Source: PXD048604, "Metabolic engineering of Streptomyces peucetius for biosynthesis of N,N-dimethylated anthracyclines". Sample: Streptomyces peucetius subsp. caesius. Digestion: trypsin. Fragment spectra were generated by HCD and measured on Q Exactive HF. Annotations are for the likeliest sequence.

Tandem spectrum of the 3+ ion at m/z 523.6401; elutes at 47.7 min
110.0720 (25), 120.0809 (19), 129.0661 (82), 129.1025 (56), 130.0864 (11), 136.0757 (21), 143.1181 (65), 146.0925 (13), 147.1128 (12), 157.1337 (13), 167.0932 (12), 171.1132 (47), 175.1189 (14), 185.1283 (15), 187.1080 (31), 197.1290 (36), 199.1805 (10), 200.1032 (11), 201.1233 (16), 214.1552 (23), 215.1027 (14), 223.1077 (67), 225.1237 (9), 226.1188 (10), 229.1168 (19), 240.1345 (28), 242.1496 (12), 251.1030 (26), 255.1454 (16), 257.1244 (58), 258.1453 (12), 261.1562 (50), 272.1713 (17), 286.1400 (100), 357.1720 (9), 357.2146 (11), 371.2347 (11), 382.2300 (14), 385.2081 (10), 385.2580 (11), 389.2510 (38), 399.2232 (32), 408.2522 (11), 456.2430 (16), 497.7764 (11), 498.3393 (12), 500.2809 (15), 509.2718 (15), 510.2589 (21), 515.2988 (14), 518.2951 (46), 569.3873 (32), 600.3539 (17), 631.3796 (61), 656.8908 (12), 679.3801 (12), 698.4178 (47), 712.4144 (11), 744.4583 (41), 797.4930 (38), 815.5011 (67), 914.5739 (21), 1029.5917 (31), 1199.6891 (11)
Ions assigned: 147.1128 y1, 261.1562 y2, 389.2510 y3, 518.2951 y4, 631.3796 y5, 744.4583 y6, 815.5011 y7, 408.2522 y7++, 914.5739 y8, 1029.5917 y9, 515.2988 y9++, 1199.6891 y11, 600.3539 y11++, 656.8908 y12++, 129.0661 b2, 257.1244 b3, 129.1025 y1-H2O, 130.0864 y1-NH3, 500.2809 y4-H2O, 797.4930 y7-H2O, 712.4144 y13-NH3++, 286.1400 int GLD, 385.2081 int GLDV, 399.2232 int LGLD
Match: GAQLGLDVALIEKNK - secure
PTMs: none
Calculated mass: 1567.8934 Da
Precursor error: +3.3 ppm
Share of listed intensity explained: 51%
Organism: Streptomyces peucetius
Order not shown by the fragments: G1-A2, G5-L6